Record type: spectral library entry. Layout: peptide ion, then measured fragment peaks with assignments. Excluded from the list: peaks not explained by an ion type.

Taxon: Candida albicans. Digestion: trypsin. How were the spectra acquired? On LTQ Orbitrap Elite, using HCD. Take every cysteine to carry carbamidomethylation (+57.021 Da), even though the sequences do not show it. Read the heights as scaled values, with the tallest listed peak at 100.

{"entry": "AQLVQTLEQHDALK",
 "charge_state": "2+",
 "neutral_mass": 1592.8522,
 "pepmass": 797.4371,
 "msms": [[101.072, 14, "immonium Q"], [102.056, 5, "immonium E"], [110.072, 7, "immonium H"], [129.103, 27, "y1-H2O"], [130.087, 9, "y1-NH3"], [147.114, 18, "y1"], [172.108, 4, "a2"], [183.078, 16, "b2-NH3"], [185.166, 8, "internal LV-CO"], [197.130, 5, "internal TL-H2O"], [200.104, 100, "b2"], [200.141, 4, "internal VQ-CO"], [213.161, 5, "internal LV"], [214.156, 6, "internal QL-CO"], [215.140, 8, "internal TL"], [228.136, 8, "internal VQ"], [242.151, 11, "internal QL"], [243.134, 6, "internal LE"], [313.189, 50, "b3"], [331.236, 5, "y3"], [341.222, 5, "internal QLV"], [412.259, 6, "b4"], [446.264, 5, "y4"], [583.318, 14, "y5"], [711.380, 5, "y6"], [840.427, 10, "y7"], [953.510, 8, "y8"], [1054.558, 16, "y9"], [1164.607, 5, "y10-H2O"], [1165.595, 14, "y10-NH3"], [1182.619, 15, "y10"], [1281.686, 11, "y11"], [1394.770, 6, "y12"]]}
Assignment confidence: 0.99

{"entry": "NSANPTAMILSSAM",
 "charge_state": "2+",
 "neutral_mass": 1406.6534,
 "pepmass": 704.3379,
 "msms": [[104.054, 47, "immonium M"], [150.059, 100, "y1"], [174.088, 17, "a2"], [202.083, 57, "b2"], [221.097, 54, "y2"], [228.100, 30, "internal SSA-H2O"], [246.110, 9, "internal SSA"], [252.135, 21, "internal PTA-H2O"], [255.111, 10, "b3-H2O"], [256.093, 9, "b3-NH3"], [270.146, 29, "internal PTA"], [273.121, 34, "b3"], [308.129, 9, "y3"], [387.164, 19, "b4"], [395.163, 9, "y4"], [401.186, 22, "internal PTAM"], [514.273, 19, "internal PTAMI"], [639.276, 11, "b7-NH3"], [656.301, 22, "b7"], [769.333, 10, "b8-H2O"], [770.319, 25, "b8-NH3"], [787.343, 33, "b8"], [883.410, 15, "b9-NH3"], [900.430, 30, "b9"]]}
Assignment confidence: 0.99

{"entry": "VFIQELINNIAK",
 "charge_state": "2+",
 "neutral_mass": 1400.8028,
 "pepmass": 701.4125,
 "msms": [[101.072, 7, "immonium Q"], [102.056, 5, "immonium E"], [120.082, 100, "immonium F"], [129.103, 17, "y1-H2O"], [130.087, 6, "y1-NH3"], [147.114, 11, "y1"], [200.141, 8, "y2-H2O"], [201.124, 5, "y2-NH3"], [218.151, 5, "y2"], [219.150, 22, "a2"], [247.146, 25, "b2"], [341.221, 39, "internal LIN"], [512.799, 4, "y9-H2O^2"], [559.324, 7, "y5"], [672.412, 5, "y6"], [785.487, 5, "y7"], [914.537, 6, "y8"], [1025.571, 4, "y9-NH3"], [1042.596, 6, "y9"]]}
Assignment confidence: 0.99